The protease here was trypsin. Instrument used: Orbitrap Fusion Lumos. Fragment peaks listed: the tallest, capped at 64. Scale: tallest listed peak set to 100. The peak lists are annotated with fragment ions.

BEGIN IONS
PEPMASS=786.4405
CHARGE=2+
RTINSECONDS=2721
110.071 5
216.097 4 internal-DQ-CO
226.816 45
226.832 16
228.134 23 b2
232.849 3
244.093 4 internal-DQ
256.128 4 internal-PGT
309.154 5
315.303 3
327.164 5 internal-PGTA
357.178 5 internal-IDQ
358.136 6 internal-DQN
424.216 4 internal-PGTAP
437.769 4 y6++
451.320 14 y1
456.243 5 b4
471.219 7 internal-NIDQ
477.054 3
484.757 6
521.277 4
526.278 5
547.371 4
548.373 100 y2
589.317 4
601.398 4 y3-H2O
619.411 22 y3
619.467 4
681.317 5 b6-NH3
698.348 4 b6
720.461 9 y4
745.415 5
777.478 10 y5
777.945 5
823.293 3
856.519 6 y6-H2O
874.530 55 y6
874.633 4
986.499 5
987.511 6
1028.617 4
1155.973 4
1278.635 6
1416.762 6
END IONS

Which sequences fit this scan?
{"LNIDQNPGTAPK[TMTpro]": "99%"}

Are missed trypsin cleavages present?
No missed cleavages.

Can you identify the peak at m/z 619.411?
m/z 619.411 = y3; the last 3 residues (APK), charge 1+.

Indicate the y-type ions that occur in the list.
y1, y2, y3, y4, y5 and y6.